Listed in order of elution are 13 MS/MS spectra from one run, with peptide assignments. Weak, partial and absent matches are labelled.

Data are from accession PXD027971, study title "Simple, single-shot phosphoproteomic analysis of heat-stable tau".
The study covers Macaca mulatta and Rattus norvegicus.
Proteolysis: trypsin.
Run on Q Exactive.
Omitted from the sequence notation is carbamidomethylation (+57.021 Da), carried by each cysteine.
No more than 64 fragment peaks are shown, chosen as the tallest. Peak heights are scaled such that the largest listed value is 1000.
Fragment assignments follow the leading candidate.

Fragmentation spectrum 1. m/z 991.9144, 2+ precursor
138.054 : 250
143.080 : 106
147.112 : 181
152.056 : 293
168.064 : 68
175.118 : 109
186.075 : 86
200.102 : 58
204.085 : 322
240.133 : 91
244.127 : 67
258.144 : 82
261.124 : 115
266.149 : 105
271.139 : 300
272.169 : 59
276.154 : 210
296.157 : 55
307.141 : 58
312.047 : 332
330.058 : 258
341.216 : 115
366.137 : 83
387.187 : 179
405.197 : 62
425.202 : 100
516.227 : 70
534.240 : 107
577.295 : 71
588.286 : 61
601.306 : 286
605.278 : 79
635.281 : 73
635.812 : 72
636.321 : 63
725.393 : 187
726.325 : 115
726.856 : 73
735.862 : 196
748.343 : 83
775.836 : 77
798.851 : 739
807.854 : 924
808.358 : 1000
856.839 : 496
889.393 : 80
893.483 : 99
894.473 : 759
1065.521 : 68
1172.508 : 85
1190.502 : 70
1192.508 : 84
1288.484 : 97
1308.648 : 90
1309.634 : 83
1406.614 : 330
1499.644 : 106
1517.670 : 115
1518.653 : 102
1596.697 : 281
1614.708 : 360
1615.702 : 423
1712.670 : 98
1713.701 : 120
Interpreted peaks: 143.080 [b2], 147.112 [y1], 258.144 [y2-H2O], 271.139 [b3], 276.154 [y2], 296.157 [internal-PPT], 387.187 [y3-H2O], 405.197 [y3], 425.202 [internal-PPTE], 516.227 [y4-H2O], 534.240 [y4], 605.278 [y5], 807.854 [y15-H3PO4(2+)], 808.358 [y15-H3PO4(2+) 13C], 856.839 [y15(2+)], 889.393 [y8-H3PO4], 1190.502 [y11-H3PO4], 1288.484 [y11], 1517.670 [y14-H3PO4], 1614.708 [y15-H3PO4], 1615.702 [y15-H3PO4 13C], 1712.670 [y15]
Hits: {"AAQPPTETAES(+79.97)SQAEEEK": "60%", "AAQPPTETAESS(+79.97)QAEEEK": "30%", "AAQPPTET(+79.97)AESSQAEEEK": "5%"}
Same sequence; the site is what is uncertain.
Organism: Rattus norvegicus

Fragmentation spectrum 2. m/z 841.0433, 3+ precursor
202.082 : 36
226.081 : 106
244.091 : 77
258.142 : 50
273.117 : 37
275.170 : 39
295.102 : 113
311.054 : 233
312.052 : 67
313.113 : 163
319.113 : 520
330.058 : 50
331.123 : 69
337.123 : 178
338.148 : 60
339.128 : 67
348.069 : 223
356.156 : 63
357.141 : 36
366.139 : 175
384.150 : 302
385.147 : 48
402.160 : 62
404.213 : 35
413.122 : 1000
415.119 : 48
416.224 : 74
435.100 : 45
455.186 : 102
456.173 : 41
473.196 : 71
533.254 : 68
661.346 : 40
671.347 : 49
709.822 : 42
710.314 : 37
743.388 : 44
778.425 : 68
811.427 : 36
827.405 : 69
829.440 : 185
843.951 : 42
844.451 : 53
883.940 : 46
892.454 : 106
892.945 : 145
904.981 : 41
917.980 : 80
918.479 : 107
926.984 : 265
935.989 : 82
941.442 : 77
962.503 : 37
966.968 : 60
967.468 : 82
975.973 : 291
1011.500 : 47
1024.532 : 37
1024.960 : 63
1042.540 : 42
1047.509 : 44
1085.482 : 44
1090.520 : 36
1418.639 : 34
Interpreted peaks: 226.081 [b2-H2O], 244.091 [b2], 258.142 [y2-NH3], 273.117 [internal-NSA], 275.170 [y2], 313.113 [b3-H2O], 331.123 [b3], 384.150 [b4-H2O], 402.160 [b4], 404.213 [y3], 455.186 [b5-H2O], 456.173 [b5-NH3], 473.196 [b5], 533.254 [y4], 661.346 [y5], 709.822 [y12(2+)], 811.427 [y7-H2O], 829.440 [y7], 843.951 [y15-H3PO4(2+)], 844.451 [y15-H3PO4(2+) 13C], 883.940 [y15-H2O(2+)], 892.945 [y15(2+)], 975.973 [y17-H3PO4(2+)], 1011.500 [y18-H3PO4(2+)], 1024.960 [y17(2+)], 1085.482 [b10-H2O], 1090.520 [y20-H3PO4(2+)], 1418.639 [y12]
Hits: {"ENSAAPS(+79.97)PIRPHSTS(+79.97)PAKEEQK": "80%", "ENSAAPS(+79.97)PIRPHS(+79.97)TSPAKEEQK": "15%", "ENSAAPS(+79.97)PIRPHST(+79.97)SPAKEEQK": "5%"}
Same sequence; the site is what is uncertain.
Organism: Rattus norvegicus

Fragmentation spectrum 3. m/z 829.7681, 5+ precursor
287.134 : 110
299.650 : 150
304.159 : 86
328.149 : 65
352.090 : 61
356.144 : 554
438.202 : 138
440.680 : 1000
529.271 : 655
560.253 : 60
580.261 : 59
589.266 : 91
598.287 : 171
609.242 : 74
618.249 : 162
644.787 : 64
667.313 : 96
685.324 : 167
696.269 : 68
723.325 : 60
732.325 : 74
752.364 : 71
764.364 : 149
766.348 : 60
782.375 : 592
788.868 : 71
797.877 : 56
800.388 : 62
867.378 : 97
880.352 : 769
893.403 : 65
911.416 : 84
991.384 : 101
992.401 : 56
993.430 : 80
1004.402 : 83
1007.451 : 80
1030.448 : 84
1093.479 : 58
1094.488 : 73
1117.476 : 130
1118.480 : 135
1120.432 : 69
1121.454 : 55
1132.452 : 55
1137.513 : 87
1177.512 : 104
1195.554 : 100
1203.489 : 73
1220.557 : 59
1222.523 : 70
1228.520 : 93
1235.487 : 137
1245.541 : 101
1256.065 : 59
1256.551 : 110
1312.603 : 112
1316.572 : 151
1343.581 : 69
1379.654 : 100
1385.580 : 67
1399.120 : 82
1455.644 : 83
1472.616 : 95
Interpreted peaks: 287.134 [b3], 299.650 [y5-H3PO4(2+)], 304.159 [y2], 352.090 [internal-PSS(+79.97)], 356.144 [internal-PEE], 440.680 [y7(2+)], 529.271 [y4], 598.287 [y5-H3PO4], 609.242 [y10-H2O(2+)], 618.249 [y10(2+)], 685.324 [y6-H3PO4], 696.269 [y5], 732.325 [b15-H2O(2+)], 782.375 [y7-H3PO4], 788.868 [b16-H2O(2+)], 797.877 [b16(2+)], 880.352 [y7], 911.416 [y8-H3PO4], 991.384 [y8-H2O], 992.401 [y17-NH3(2+)], 1120.432 [y9-H2O], 1137.513 [y10-H3PO4], 1235.487 [y10], 1399.120 [b27(2+)], 1455.644 [b28(2+)]
Hits: {"ASQPSPPAHEAGYSTLAQSYTSDHPSELPEEPSS(+79.97)PQER": "90%"}
Chemical formula: C173H259N48O69P
Precursor error: +1.7 ppm
Intensity explained: 62%
Bonds covered: 8 of 37
Organism: Rattus norvegicus
Order not fixed by the main ion series: A1-Q3, P4-L16, A17-E27, P29-E31, P32-S33, P35-Q36, E37-R38

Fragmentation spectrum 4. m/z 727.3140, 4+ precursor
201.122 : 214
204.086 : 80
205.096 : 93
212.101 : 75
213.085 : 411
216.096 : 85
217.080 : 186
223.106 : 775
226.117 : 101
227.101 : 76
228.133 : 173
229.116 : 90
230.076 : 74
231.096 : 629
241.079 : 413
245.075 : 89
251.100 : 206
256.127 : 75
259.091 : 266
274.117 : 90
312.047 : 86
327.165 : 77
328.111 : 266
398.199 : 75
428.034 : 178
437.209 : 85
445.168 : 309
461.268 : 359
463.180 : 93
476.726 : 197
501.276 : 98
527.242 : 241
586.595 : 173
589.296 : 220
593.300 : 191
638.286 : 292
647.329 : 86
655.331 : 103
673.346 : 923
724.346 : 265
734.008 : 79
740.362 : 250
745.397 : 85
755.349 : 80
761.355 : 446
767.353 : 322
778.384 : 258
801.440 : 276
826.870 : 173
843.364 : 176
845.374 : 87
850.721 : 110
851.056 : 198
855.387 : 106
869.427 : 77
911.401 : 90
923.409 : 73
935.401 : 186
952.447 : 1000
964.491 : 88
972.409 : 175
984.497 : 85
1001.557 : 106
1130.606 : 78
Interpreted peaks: 231.096 [a2], 241.079 [b2-H2O], 259.091 [b2], 328.111 [b3-H2O], 461.268 [y4], 501.276 [y9(2+)], 527.242 [internal-PDEGK], 655.331 [y6-H2O], 673.346 [y6], 801.440 [y7], 1001.557 [y9], 1130.606 [y10]
Hits: {"EESYES(+79.97)SGEHESLTMESLKPDEGKK": "25%", "EES(+79.97)YESSGEHESLTMESLKPDEGKK": "20%", "EESYESS(+79.97)GEHESLTMESLKPDEGKK": "15%", "EESYESSGEHESLT(+79.97)MESLKPDEGKK": "10%"}
Same sequence; the site is what is uncertain.
Likely co-fragmented peptide: IGGDAATTVNNNTPDFGFGGQK, 3+, precursor 727.68. Ions: 228.133 [b3], 593.300 [y6], 740.362 [y7], 855.387 [y8], 952.447 [y9]

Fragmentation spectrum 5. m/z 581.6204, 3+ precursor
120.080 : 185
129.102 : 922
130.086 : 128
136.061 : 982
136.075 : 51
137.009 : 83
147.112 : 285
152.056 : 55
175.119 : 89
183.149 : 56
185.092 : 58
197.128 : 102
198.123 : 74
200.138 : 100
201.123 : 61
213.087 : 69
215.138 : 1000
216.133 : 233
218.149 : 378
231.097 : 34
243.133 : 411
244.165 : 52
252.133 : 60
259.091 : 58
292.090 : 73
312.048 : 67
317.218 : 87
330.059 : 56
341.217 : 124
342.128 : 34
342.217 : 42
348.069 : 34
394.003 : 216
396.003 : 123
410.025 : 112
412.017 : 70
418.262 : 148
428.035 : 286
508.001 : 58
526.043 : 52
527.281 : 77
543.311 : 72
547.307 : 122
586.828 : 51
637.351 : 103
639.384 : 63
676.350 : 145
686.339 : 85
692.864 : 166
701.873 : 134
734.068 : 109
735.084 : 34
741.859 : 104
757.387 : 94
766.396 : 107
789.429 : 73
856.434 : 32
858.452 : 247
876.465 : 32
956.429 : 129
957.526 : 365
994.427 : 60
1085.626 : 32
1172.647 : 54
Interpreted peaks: 129.102 [y1-H2O], 130.086 [y1-NH3], 147.112 [y1], 198.123 [internal-SK-H2O], 200.138 [y2-H2O], 201.123 [y2-NH3], 213.087 [internal-ET-H2O], 215.138 [a2], 216.133 [internal-SK], 218.149 [y2], 231.097 [internal-ET], 243.133 [b2], 259.091 [internal-EE], 317.218 [y3], 418.262 [y4], 543.311 [y10-H3PO4(2+)], 547.307 [y5], 586.828 [y11-H3PO4(2+)], 637.351 [y12-H3PO4(2+)], 676.350 [y6], 686.339 [y12(2+)], 701.873 [y13-H3PO4(2+)], 741.859 [y13-H2O(2+)], 766.396 [y14-H3PO4(2+)], 789.429 [y7], 856.434 [b8-H3PO4], 858.452 [y8-H3PO4], 956.429 [y8], 957.526 [y9-H3PO4], 1085.626 [y10-H3PO4], 1172.647 [y11-H3PO4]
Hits: {"LEETSKVS(+79.97)IEETVAK": "99%"}
Chemical formula: C71H124N17O31P
Precursor error: +0.4 ppm
Intensity explained: 61%
Bonds covered: 10 of 14
Organism: Rattus norvegicus
Order not fixed by the main ion series: L1-E2, T4-V7

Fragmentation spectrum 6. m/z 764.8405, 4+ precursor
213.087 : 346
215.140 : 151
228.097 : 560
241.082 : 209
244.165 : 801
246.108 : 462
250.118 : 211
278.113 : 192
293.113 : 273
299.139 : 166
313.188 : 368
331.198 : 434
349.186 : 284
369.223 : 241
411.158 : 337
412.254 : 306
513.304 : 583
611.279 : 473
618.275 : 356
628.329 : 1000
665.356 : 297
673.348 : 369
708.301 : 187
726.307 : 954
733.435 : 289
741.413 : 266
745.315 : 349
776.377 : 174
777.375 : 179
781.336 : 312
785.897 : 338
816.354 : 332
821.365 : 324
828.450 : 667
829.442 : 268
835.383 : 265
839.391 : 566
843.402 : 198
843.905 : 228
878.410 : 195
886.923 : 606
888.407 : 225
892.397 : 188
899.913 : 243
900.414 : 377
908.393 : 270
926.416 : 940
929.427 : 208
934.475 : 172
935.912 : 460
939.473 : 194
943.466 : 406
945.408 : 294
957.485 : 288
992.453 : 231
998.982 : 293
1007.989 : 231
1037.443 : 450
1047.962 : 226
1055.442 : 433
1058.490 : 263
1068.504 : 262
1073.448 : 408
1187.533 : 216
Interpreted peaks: 228.097 [b3-H2O], 244.165 [y2], 246.108 [b3], 293.113 [internal-YE], 313.188 [y3-H3PO4], 412.254 [y4-H3PO4], 513.304 [y5-H3PO4], 611.279 [y5], 618.275 [b7], 628.329 [y6-H3PO4], 708.301 [y6-H2O], 726.307 [y6], 741.413 [y7-H3PO4], 781.336 [b8], 785.897 [y15-H3PO4(2+)], 816.354 [b15(2+)], 828.450 [y8-H3PO4], 839.391 [y7], 843.402 [y16-H3PO4(2+)], 843.905 [y16-H3PO4(2+) 13C], 886.923 [y17-H3PO4(2+)], 892.397 [y16(2+)], 926.416 [y8], 935.912 [y17(2+)], 943.466 [y18-H3PO4(2+)], 957.485 [y9-H3PO4], 992.453 [y18(2+)], 1007.989 [y19-H3PO4(2+)], 1047.962 [y19-H2O(2+)], 1055.442 [b10-H2O], 1073.448 [b10]
Hits: {"STGLGSDYYELSDSRGNAQESLDTVS(+79.97)PK": "98%"}
Chemical formula: C124H195N34O54P
Precursor error: +1.1 ppm
Intensity explained: 61%
Bonds covered: 12 of 27
Organism: Rattus norvegicus
Order not fixed by the main ion series: S1-G3, L4-D7, Y9-E10, D13-R15, G16-E20, T24-S26, P27-K28

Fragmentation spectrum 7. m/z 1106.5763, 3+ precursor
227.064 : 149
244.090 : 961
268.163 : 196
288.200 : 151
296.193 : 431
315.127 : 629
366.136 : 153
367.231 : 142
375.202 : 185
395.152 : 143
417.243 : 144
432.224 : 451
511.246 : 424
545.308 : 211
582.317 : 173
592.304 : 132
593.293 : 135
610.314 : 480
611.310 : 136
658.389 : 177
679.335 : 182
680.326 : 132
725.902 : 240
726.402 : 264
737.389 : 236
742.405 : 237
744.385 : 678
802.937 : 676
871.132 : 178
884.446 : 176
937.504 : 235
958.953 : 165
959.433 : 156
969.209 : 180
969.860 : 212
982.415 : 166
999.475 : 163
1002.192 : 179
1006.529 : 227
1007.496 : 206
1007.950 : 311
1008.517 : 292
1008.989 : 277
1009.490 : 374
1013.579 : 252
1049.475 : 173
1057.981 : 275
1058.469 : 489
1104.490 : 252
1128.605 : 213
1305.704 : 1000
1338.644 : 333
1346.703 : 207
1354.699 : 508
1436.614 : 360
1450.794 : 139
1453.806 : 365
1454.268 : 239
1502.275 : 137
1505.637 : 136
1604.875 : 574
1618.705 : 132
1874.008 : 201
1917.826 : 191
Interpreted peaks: 227.064 [b2-NH3], 244.090 [b2], 268.163 [internal-APV], 296.193 [internal-PVV], 315.127 [b3], 367.231 [internal-APVV], 375.202 [y3], 395.152 [b4-NH3], 432.224 [y4], 511.246 [b5], 545.308 [y5], 582.317 [a6], 592.304 [b6-H2O], 593.293 [b6-NH3], 610.314 [b6], 658.389 [y6], 725.902 [y14(2+)], 726.402 [y14(2+) 13C], 802.937 [y16(2+)], 937.504 [y19(2+)], 1013.579 [y10], 1128.605 [y11], 1305.704 [y27-H3PO4(2+)], 1346.703 [b14-H3PO4], 1450.794 [y14], 1502.275 [y30(2+)], 1604.875 [y16], 1874.008 [y19]
Hits: {"DQAPVVPGSLKGQS(+79.97)PTAPGPPKDQGAVLLGPMK": "65%", "DQAPVVPGS(+79.97)LKGQSPTAPGPPKDQGAVLLGPMK": "25%"}
Same sequence; the site is what is uncertain.
Organism: Rattus norvegicus

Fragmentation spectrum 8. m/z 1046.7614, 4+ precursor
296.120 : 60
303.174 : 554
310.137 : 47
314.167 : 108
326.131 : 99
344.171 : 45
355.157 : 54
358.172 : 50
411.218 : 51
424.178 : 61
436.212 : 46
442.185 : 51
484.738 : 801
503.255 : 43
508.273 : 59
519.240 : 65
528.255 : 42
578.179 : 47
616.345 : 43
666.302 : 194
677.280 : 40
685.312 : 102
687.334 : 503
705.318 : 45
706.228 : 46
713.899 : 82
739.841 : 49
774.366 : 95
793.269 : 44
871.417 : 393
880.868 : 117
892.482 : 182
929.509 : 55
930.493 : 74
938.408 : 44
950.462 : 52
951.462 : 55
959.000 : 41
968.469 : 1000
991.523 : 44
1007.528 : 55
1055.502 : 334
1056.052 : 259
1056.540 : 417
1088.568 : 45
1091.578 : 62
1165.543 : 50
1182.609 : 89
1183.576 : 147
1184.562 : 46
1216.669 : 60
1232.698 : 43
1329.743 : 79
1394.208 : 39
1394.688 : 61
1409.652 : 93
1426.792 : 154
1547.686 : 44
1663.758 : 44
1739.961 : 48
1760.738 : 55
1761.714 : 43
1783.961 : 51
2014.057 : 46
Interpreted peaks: 303.174 [y2], 314.167 [b3], 344.171 [y6(2+)], 355.157 [internal-PEQ], 358.172 [internal-PPY], 411.218 [b4], 436.212 [y8(2+)], 442.185 [internal-PEQS], 484.738 [y9(2+)], 503.255 [internal-PPPPN], 508.273 [b5], 528.255 [y10(2+)], 578.179 [internal-PSS(+79.97)PE], 685.312 [internal-PPYPTE], 687.334 [y6], 739.841 [y14-H3PO4(2+)], 774.366 [y7], 871.417 [y8], 880.868 [y16(2+)], 950.462 [y9-H2O], 951.462 [y9-H2O 13C], 968.469 [y9], 1055.502 [y10], 1165.543 [y11-H2O], 1409.652 [y13], 1739.961 [b18], 1760.738 [y16]
Hits: {"LEAPPPPNLGSGLGTKPLPPYPTEPSS(+79.97)PEQSPPSPATDQR": "85%"}
Chemical formula: C182H284N47O64P
Precursor error: +0.3 ppm
Intensity explained: 62%
Bonds covered: 12 of 39
Order not fixed by the main ion series: L1-A3, P6-L18, P19-E24, P25-S27, P28-Q30, P35-D38, Q39-R40

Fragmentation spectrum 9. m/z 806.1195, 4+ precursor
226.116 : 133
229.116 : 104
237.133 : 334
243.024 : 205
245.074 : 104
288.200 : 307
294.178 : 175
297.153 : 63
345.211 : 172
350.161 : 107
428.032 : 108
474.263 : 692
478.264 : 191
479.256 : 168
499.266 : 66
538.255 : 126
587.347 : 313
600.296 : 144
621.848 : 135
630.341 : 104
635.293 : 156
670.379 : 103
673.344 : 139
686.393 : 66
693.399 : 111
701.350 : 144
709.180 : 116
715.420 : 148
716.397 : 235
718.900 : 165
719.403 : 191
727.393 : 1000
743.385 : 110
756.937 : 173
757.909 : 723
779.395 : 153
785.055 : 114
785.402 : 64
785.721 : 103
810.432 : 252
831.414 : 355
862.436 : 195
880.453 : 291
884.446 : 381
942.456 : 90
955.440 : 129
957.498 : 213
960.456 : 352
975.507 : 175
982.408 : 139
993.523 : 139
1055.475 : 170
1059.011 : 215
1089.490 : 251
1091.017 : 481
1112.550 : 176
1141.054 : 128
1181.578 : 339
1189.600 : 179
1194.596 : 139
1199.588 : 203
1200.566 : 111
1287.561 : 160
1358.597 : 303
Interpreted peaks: 288.200 [y2], 294.178 [y5(2+)], 474.263 [y4], 538.255 [b5], 587.347 [y5], 716.397 [y6], 779.395 [b7], 831.414 [y7], 862.436 [b8-H2O], 880.453 [b8], 942.456 [y8-H2O], 960.456 [y8], 975.507 [b9-H2O], 993.523 [b9], 1089.490 [y9], 1194.596 [b11], 1287.561 [y11-H3PO4], 1358.597 [y12-H3PO4]
Hits: {"IAESHLQTISNLSENQAS(+79.97)EEEDELGELR": "85%", "IAESHLQTISNLS(+79.97)ENQASEEEDELGELR": "10%"}
Same sequence; the site is what is uncertain.
Chemical formula: C129H210N37O57P
Precursor error: +2.5 ppm
Intensity explained: 33%
Bonds covered: 12 of 27
Order not fixed by the main ion series: I1-H5, L6-Q7, S10-N11, L12-E19, G25-E26, L27-R28

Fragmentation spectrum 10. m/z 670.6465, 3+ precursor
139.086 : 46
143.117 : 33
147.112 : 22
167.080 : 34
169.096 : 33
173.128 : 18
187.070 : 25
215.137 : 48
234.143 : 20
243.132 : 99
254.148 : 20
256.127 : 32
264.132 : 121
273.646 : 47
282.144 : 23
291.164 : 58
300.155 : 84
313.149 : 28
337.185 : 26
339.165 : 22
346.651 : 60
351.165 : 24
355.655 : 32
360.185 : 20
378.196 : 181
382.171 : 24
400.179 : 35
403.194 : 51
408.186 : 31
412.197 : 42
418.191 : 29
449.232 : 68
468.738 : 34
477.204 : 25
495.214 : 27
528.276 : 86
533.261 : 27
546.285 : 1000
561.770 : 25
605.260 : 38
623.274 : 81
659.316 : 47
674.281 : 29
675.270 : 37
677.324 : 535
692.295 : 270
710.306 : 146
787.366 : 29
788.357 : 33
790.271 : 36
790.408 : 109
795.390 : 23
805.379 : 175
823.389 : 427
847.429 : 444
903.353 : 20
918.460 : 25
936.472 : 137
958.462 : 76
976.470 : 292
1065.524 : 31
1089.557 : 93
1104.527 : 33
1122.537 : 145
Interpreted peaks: 147.112 [y1], 167.080 [b2-H3PO4], 169.096 [internal-PA], 187.070 [internal-EG], 215.137 [internal-LE-CO], 234.143 [y2], 243.132 [internal-LE], 256.127 [internal-PAS], 264.132 [b3-H3PO4], 273.646 [y6(2+)], 282.144 [internal-PPS], 291.164 [y3], 300.155 [internal-LEG], 313.149 [internal-PASG], 339.165 [y7(2+)], 351.165 [b4-H3PO4], 360.185 [y4-H2O], 378.196 [y4], 400.179 [internal-PASGS], 408.186 [b5-H3PO4], 449.232 [y5], 495.214 [b6-H3PO4], 528.276 [y6-H2O], 546.285 [y6], 623.274 [b7-H3PO4], 659.316 [y7-H2O], 677.324 [y7], 710.306 [b8-H3PO4], 790.271 [b8-H2O], 790.408 [y8], 823.389 [b9-H3PO4], 847.429 [y9], 903.353 [b9-H2O], 936.472 [b10-H3PO4], 958.462 [y10-H2O], 976.470 [y10], 1065.524 [b11-H3PO4], 1089.557 [y11], 1122.537 [b12-H3PO4]
Hits: {"S(+79.97)PPSGSQSLLEGIMPASGSK": "85%", "SPPS(+79.97)GSQSLLEGIMPASGSK": "5%", "SPPSGS(+79.97)QSLLEGIMPASGSK": "5%"}
Same sequence; the site is what is uncertain.
Chemical formula: C81H137N22O33PS
Precursor error: -0.0 ppm
Intensity explained: 80%
Bonds covered: 11 of 19
Organism: Rattus norvegicus
Order not fixed by the main ion series: S1-L9

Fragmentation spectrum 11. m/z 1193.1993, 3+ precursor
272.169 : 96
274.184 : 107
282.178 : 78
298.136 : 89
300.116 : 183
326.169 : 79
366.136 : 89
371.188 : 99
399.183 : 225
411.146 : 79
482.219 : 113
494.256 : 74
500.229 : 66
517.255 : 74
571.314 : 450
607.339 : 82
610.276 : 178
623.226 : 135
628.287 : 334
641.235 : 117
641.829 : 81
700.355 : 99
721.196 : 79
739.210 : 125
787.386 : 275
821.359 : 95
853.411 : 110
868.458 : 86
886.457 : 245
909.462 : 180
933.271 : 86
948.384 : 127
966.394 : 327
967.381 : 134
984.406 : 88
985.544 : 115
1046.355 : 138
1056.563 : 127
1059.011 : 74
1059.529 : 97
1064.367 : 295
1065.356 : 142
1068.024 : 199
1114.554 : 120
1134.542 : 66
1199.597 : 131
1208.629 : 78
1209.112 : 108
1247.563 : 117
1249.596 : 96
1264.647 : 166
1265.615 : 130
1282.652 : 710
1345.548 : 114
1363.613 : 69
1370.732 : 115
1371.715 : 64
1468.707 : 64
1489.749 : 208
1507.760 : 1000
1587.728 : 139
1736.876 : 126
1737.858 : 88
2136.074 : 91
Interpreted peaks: 274.184 [y2], 282.178 [internal-IPA], 298.136 [internal-PEA], 326.169 [internal-PDI], 494.256 [internal-PDIPA], 571.314 [y5], 607.339 [internal-PDIPAI], 641.829 [y12(2+)], 700.355 [y6], 739.210 [b6-H2O], 787.386 [y7], 886.457 [y8], 909.462 [y17-H2O(2+)], 984.406 [b9-H3PO4], 1056.563 [y10], 1059.011 [y20-H3PO4(2+)], 1064.367 [b9-H2O], 1199.597 [y23-H3PO4(2+)], 1264.647 [y12-H2O], 1265.615 [y12-NH3], 1282.652 [y12], 1345.548 [b12-H2O], 1489.749 [y14-H2O], 1507.760 [y14], 1736.876 [y16]
Hits: {"EES(+79.97)TETPDIPAIPS(+79.97)DVTQPQPEAVVSEPAEVR": "20%", "EES(+79.97)TET(+79.97)PDIPAIPSDVTQPQPEAVVSEPAEVR": "20%", "EEST(+79.97)ETPDIPAIPS(+79.97)DVTQPQPEAVVSEPAEVR": "10%", "EESTET(+79.97)PDIPAIPS(+79.97)DVTQPQPEAVVSEPAEVR": "10%"}
Same sequence; the site is what is uncertain.

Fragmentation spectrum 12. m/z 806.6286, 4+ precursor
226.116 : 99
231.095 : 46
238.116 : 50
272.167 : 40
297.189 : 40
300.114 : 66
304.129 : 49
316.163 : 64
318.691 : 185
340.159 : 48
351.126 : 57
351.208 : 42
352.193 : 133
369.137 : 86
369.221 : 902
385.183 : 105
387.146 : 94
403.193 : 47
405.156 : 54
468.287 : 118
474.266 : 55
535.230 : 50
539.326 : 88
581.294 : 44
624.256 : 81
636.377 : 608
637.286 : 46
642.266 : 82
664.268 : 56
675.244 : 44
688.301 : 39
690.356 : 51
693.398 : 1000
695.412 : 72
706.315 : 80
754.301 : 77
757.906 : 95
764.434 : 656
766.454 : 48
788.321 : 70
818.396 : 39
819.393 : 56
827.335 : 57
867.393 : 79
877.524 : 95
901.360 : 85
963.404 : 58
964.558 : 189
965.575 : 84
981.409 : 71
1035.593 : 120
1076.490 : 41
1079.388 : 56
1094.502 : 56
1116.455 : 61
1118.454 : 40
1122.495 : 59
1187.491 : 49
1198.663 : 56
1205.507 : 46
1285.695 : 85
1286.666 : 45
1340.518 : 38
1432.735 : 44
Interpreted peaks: 226.116 [internal-PQ], 231.095 [b2], 272.167 [y2], 300.114 [b3-H2O], 316.163 [internal-PAF], 318.691 [y6(2+)], 340.159 [internal-PQN], 351.208 [y3-H2O], 352.193 [y3-NH3], 369.221 [y3], 387.146 [b4-H2O], 403.193 [internal-PAFS], 405.156 [b4], 468.287 [y4], 474.266 [y10-NH3(2+)], 539.326 [y5], 581.294 [internal-PQNLQ], 636.377 [y6], 642.266 [b7-H3PO4], 675.244 [internal-PAS(+79.97)PQN], 693.398 [y7], 764.434 [y8], 877.524 [y9], 964.558 [y10], 981.409 [b10-H3PO4], 1035.593 [y11], 1079.388 [b10], 1094.502 [b11-H3PO4], 1198.663 [y12], 1285.695 [y13], 1432.735 [y14]
Hits: {"ETSSPAS(+79.97)PQNLQSDTPAFSYASLAGPAVPPR": "80%", "ETSS(+79.97)PASPQNLQSDTPAFSYASLAGPAVPPR": "5%", "ETSSPASPQNLQSDT(+79.97)PAFSYASLAGPAVPPR": "5%"}
Same sequence; the site is what is uncertain.

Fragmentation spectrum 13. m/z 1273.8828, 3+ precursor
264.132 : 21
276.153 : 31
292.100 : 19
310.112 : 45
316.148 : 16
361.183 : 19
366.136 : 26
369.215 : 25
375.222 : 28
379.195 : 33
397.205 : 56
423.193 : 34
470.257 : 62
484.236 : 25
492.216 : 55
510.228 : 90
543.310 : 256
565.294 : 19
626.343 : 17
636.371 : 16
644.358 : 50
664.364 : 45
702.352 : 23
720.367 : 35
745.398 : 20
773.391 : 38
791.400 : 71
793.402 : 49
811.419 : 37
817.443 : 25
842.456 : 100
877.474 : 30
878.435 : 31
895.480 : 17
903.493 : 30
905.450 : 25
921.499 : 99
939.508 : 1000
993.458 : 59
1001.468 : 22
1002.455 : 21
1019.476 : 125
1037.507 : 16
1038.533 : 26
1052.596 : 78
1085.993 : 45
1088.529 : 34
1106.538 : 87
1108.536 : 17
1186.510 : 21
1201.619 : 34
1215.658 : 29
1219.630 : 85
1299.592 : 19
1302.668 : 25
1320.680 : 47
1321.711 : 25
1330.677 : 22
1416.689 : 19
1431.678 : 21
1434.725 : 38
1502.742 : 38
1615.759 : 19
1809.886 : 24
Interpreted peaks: 276.153 [y2], 292.100 [b3-H2O], 310.112 [b3], 316.148 [internal-DLS], 375.222 [y3], 397.205 [internal-PPTT], 423.193 [b4], 470.257 [y9(2+)], 484.236 [internal-PLASD], 492.216 [b5-H2O], 510.228 [b5], 543.310 [y5], 565.294 [internal-PPTTPA], 626.343 [y6-H2O], 644.358 [y6], 702.352 [b7-H2O], 720.367 [b7], 745.398 [y7], 773.391 [b8-H2O], 791.400 [b8], 842.456 [y8], 878.435 [b9], 921.499 [y9-H2O], 939.508 [y9], 993.458 [b10], 1052.596 [y10], 1088.529 [b11-H2O], 1106.538 [b11], 1201.619 [b12-H2O], 1215.658 [y11], 1219.630 [b12], 1302.668 [b13-H2O], 1320.680 [b13], 1330.677 [y12], 1416.689 [b14-H2O], 1434.725 [b14], 1502.742 [y14]
Hits: {"GHDLSPLASDILTNTS(+79.97)GS(+79.97)M(+15.99)DEGDDYLPPTTPAVEK": "55%", "GHDLSPLASDILTNT(+79.97)SGS(+79.97)M(+15.99)DEGDDYLPPTTPAVEK": "20%", "GHDLSPLASDILTNT(+79.97)S(+79.97)GSM(+15.99)DEGDDYLPPTTPAVEK": "20%"}
Same sequence; the site is what is uncertain.
Organism: Rattus norvegicus